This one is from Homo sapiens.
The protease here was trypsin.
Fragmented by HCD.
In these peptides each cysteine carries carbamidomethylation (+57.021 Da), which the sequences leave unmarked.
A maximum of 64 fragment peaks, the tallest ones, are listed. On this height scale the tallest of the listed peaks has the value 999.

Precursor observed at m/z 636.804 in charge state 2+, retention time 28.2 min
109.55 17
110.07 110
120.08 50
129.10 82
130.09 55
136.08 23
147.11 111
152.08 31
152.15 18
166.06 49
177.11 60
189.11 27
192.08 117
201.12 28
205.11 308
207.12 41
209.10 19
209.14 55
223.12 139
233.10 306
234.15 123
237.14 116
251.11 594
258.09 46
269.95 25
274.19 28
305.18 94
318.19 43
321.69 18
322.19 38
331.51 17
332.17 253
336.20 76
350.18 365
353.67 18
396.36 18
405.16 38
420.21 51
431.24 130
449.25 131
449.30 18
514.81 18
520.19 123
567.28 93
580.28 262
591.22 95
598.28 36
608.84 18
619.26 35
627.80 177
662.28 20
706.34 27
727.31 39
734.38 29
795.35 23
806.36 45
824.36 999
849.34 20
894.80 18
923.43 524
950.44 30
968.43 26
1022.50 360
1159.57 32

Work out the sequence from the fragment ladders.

The uncharged mass of the precursor at m/z 636.804 (2+) is 1271.593 Da.

Series: y; read from: C-terminus; start: water plus a proton (19.018):
y1 147.11: +128.09 = K
y2 234.15: +87.04 = S
y3 305.18: +71.03 = A
y4 420.21: +115.03 = D
y5 567.28: +147.07 = F
y6 727.31: +160.03 = C(+57.02)
y7 824.36: +97.05 = P
y8 923.43: +99.07 = V
y9 1022.50: +99.07 = V
y10 1159.57: +137.07 = H
Gap between the last y ion and the whole peptide (MH+): 113.03 = A with the terminal +42.01

b ladder, starting at 1.007 for a proton, read from the N-terminus:
b2 251.11: +250.10 = a gap (could be S + Y, in either order)
b3 350.18: +99.07 = V
b4 449.25: +99.07 = V
b6 706.34: +257.09 = a gap (could be C(+57.02) + P, or E + Q, in either order)
b8 968.43: +262.09 = a gap (could be D + F, or M + M, in either order)
The last b ion falls 286.16 short of MH+ minus water, which corresponds to a gap, not read here

Calculated mass 1271.597 Da; matched peptide [Acetyl]-AHVVPCFDASK.

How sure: almost certain
Matched peaks:
mz,ion
147.11,y1
234.15,y2
305.18,y3
420.21,y4
567.28,y5
727.31,y6
824.36,y7
923.43,y8
1022.50,y9
1159.57,y10
580.28,y10^2+
251.11,b2
350.18,b3
449.25,b4
706.34,b6
353.67,b6^2+
968.43,b8
129.10,y1-H2O
130.09,y1-NH3
806.36,y7-H2O
233.10,b2-H2O
332.17,b3-H2O
431.24,b4-H2O
950.44,b8-H2O
223.12,a2
322.19,a3
627.80,precursor-H2O^2+
209.14,internal HV-CO
237.14,internal HV
258.09,internal PC
336.20,internal HVV
405.16,internal PCF
520.19,internal PCFD
591.22,internal PCFDA
110.07,H immonium
120.08,F immonium